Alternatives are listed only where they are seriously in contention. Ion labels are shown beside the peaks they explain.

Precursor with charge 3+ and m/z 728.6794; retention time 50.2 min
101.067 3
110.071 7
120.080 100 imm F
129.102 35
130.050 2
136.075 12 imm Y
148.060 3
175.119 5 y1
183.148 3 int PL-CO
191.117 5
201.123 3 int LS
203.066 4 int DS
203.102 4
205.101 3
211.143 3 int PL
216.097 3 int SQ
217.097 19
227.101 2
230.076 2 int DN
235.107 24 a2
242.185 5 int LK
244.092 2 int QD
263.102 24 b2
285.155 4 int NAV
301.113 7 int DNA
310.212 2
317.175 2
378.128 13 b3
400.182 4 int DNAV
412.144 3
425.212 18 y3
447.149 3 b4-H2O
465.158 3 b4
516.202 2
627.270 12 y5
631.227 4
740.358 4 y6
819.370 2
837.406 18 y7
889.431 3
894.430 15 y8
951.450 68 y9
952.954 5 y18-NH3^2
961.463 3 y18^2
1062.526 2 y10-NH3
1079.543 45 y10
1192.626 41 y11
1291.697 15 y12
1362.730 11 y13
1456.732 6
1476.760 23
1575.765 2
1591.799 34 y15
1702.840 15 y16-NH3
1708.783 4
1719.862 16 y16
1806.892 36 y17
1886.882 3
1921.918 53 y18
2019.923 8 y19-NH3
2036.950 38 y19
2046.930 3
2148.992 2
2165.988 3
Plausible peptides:
  FDDSQDNAVLKGGPLSDSYR | 0.99
Formula: C93H142N26O35; Theoretical neutral mass: 2183.0131 Da; Backbone bonds with an ion: 16 of 19; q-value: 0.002; Observed mass: 2183.016 Da; Order not fixed by the main ion series: D6-N7, S16-D17, S18-Y19

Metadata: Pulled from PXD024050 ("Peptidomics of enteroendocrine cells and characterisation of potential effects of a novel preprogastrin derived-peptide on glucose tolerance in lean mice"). The analysed material came from Mus musculus. FACS-sorted cells or tissue homogenised in 6 M guanidine HCl, 80% acetonitrile precipitation, HLB µElution SPE, reduction and alkylation; nano-flow LC-MS/MS on Q Exactive Plus, data-dependent acquisition, PEAKS identification. The peptides were measured without protease digestion.